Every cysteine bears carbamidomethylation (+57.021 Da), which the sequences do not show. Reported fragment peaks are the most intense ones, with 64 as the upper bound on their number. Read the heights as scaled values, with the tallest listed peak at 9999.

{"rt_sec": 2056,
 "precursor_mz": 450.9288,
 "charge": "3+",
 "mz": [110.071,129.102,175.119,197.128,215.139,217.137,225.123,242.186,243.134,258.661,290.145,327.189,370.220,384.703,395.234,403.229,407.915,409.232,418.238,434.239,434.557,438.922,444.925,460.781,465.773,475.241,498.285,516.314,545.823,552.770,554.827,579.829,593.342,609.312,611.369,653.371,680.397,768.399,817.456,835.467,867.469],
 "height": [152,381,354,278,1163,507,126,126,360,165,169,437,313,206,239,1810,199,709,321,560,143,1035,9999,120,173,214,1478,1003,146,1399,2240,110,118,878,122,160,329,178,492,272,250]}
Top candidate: EIIKVDHILDR (prob. 0.99)
Formula: C60H103N17O18
Theoretical neutral mass: 1349.7667 Da
Precursor error: -1.6 ppm
Explained intensity: 82%
Backbone bonds with an ion: 10 of 10
Fragment annotation:
- 110.07: H immonium
- 175.12: y1
- 215.14: a2
- 225.12: b2-H2O
- 242.19: IK internal
- 243.13: b2
- 258.66: y4²⁺
- 290.15: y2
- 327.19: y5²⁺
- 370.22: y9³⁺
- 384.70: y6²⁺
- 403.23: y3
- 407.92: y10³⁺
- 409.23: b7-H2O²⁺
- 418.24: b7²⁺
- 434.24: y7²⁺
- 444.93: p-H2O³⁺
- 465.77: b8-H2O²⁺
- 498.29: y8²⁺
- 516.31: y4
- 545.82: y9-H2O²⁺
- 554.83: y9²⁺
- 579.83: b10-H2O²⁺
- 611.37: y10²⁺
- 653.37: y5
- 680.40: b6-H2O
- 768.40: y6
- 817.46: b7-H2O
- 835.47: b7
- 867.47: y7

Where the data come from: Recorded for this sample: run type: standard. Peptide fragmentation: HCD. The sample consists of synthetic peptides.